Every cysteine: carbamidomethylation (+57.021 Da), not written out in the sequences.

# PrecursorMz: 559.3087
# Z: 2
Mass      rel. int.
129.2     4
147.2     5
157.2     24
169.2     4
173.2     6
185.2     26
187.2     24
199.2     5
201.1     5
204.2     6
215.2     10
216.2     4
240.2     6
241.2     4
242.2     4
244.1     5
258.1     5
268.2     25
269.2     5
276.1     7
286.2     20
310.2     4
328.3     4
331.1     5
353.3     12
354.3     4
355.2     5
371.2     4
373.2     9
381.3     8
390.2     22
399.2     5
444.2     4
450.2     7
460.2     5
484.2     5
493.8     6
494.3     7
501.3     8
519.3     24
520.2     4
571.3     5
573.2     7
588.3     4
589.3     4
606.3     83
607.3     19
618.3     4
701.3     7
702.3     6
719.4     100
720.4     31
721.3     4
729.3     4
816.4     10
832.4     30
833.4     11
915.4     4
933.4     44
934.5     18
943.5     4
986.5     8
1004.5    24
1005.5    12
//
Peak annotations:
147.2 y(1)
276.1 y(2)
390.2 y(3)
519.3 y(4)
606.3 y(5)
719.4 y(6)
832.4 y(7)
933.4 y(8)
1004.5 y(9)
185.2 b(2)
286.2 b(3)
399.2 b(4)
373.2 y(3)-NH3
501.3 y(4)-H2O
588.3 y(5)-H2O
589.3 y(5)-NH3
701.3 y(6)-H2O
915.4 y(8)-H2O
986.5 y(9)-H2O
268.2 b(3)-H2O
381.3 b(4)-H2O
157.2 a(2)
371.2 a(4)
520.2 y(4) isotope
607.3 y(5) isotope
720.4 y(6) isotope
833.4 y(7) isotope
934.5 y(8) isotope
1005.5 y(9) isotope
Interpretation: IATLLSENEK - 99%
Modifications: none
Calculated mass: 1116.6027 Da
Error: +0.2 ppm
Backbone bonds with an ion: 9 of 9
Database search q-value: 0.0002
Species: Trichodesmium erythraeum
Observed mass: 1116.603 Da

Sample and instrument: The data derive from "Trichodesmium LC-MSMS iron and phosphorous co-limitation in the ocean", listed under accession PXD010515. Species sampled: Trichodesmium erythraeum IMS101. Recorded for this sample: strain: IMS101. Protein digestion was performed with trypsin. The mass spectrometer used for acquisition was Orbitrap Fusion. Fragment m/z values are accurate only to about 0.5.